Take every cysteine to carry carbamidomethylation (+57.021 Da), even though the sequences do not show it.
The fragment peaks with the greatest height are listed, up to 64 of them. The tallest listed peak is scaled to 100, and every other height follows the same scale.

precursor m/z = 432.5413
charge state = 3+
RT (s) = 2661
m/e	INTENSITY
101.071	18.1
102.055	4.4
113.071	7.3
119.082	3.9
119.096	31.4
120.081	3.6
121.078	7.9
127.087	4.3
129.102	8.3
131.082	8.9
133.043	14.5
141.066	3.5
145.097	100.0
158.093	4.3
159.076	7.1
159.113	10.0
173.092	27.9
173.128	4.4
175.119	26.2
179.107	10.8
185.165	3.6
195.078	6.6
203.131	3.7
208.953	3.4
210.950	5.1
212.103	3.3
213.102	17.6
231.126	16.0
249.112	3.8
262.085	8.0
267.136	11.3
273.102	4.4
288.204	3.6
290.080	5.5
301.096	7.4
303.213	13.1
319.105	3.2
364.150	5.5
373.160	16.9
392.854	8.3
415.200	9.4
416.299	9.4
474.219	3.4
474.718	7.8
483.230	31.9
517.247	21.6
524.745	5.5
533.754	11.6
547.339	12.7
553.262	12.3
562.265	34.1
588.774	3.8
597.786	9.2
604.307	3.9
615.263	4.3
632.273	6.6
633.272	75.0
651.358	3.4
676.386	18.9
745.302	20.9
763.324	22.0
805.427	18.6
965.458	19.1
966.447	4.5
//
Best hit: TAGTCEEMIKR - confident
Calculated mass: 1294.6010 Da
Precursor mass error: +0.9 ppm
Share of listed intensity explained: 52%
Source protein: Ribulose bisphosphate carboxylase large chain (rbcL, P34915)
Protein positions: 243-253
Peptide ends: one end was not made by the enzyme
Labelled peaks: 175.119 = y1, 303.213 = y2, 416.299 = y3, 547.339 = y4, 676.386 = y5, 805.427 = y6, 965.458 = y7, 483.230 = y7²⁺, 533.754 = y8²⁺, 562.265 = y9²⁺, 597.786 = y10²⁺, 173.092 = b2, 158.093 = y1-NH3, 474.718 = y7-NH3²⁺, 524.745 = y8-H2O²⁺, 553.262 = y9-H2O²⁺, 588.774 = y10-H2O²⁺, 212.103 = b3-H2O, 145.097 = a2, 131.082 = GT-CO internal, 141.066 = GT-H2O internal, 159.076 = GT internal, 262.085 = TC internal, 290.080 = CE internal, 301.096 = GTC-H2O internal, 319.105 = GTC internal, 102.055 = imm. E, 133.043 = imm. C(cam)

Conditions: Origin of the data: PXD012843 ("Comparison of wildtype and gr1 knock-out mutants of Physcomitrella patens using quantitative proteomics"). Sample organism: Physcomitrium patens. The sample: material: protonema; treatment: high light; time: 1 h; mixed genotypes: wild type background (plastid roGFP2 sensor line) and gr1 knockout. Enzyme used for proteolysis: trypsin. Note that the data were acquired on Q Exactive with HCD fragmentation.